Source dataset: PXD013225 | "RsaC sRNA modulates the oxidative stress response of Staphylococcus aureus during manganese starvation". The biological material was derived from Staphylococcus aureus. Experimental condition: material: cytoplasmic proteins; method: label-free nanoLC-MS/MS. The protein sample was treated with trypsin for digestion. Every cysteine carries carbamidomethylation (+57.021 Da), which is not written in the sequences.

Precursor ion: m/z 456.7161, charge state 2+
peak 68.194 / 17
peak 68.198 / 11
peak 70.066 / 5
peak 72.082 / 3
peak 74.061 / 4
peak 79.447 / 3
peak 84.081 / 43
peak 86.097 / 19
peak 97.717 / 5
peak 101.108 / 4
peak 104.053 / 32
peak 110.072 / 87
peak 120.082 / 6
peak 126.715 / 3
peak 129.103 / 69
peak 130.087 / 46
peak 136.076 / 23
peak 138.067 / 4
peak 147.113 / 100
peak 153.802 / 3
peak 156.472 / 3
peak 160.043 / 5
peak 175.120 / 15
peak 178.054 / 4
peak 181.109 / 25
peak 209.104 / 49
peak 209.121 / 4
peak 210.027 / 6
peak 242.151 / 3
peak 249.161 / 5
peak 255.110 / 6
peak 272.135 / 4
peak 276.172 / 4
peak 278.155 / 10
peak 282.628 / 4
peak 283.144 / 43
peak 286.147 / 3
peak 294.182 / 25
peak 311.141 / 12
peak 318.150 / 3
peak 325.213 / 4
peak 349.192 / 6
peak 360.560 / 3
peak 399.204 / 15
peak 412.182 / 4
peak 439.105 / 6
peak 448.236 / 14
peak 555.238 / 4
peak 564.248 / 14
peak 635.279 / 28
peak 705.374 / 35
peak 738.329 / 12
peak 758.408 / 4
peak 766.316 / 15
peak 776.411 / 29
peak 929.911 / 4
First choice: DRYEAMK, 0.99
Molecular formula: C38H61N11O13S
Taxon: Staphylococcus aureus
Precursor neutral mass: 911.418 Da
Interpreted peaks:
- y1, 147.113
- y2, 278.155
- y3, 349.192
- y6(2+), 399.204
- b2, 272.135
- b4, 564.248
- b4(2+), 282.628
- b5, 635.279
- b6, 766.316
- y1-H2O, 129.103
- y1-NH3, 130.087
- b2-NH3, 255.110
- a6, 738.329
- K-NH3 immonium, 84.081
- K immonium, 101.108
- M immonium, 104.053
- Y immonium, 136.076